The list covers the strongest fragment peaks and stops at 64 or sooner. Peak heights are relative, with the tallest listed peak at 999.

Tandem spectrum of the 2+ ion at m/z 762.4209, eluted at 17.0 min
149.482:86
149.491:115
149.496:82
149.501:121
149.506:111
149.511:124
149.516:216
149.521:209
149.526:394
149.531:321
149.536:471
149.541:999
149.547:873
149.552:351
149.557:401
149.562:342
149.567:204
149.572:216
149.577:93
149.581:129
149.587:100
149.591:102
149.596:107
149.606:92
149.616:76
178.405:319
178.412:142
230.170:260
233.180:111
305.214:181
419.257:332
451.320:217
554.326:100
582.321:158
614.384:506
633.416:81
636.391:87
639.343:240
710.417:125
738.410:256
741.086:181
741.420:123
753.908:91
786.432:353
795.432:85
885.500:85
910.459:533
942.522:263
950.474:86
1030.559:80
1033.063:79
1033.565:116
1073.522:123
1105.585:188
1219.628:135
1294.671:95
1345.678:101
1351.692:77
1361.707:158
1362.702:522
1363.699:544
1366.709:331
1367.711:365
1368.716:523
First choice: [+304.2071]-NYGVGDYK[+304.2071]
Est. probability: 99%
Mods: a TMTpro tag on the N-terminus and a TMTpro tag on K8
Elemental formula: C57[13C]14H108N12[15N]4O20
Theoretical neutral mass: 1522.8277 Da
Precursor mass error: -0.3 ppm
Bond coverage: 7 of 7
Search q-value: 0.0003
Taxon: Homo sapiens
Order not fixed by the main ion series: none
Peak assignments:
* 451.320 = y1 +K[+304.2071]
* 614.384 = y2 +Y
* 786.432 = y4 +GD
* 885.500 = y5 +V
* 942.522 = y6 +G
* 1105.585 = y7 +Y
* 419.257 = b1 +[+304.2071]-N
* 582.321 = b2 +Y
* 639.343 = b3 +G
* 738.410 = b4 +V
* 795.432 = b5 +G
* 910.459 = b6 +D
* 1073.522 = b7 +Y
* 554.326 = a2
* 710.417 = a4
* 753.908 = precursor-17(2+)
* 305.214 = intact tag

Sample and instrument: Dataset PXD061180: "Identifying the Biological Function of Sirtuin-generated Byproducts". In terms of species, the sample is from Homo sapiens. Conditions of this sample: strain: HCT116; material: cell lysate; extract: soluble fraction after 48-58 °C heat gradient; multiplexed treatments: water control, O-acetyl-ADP-ribose, ADP-ribose, nicotinamide, NAD, AMP (1 mM each). Proteolysis was carried out with trypsin. MS/MS on Orbitrap Fusion Lumos, fragmentation by HCD.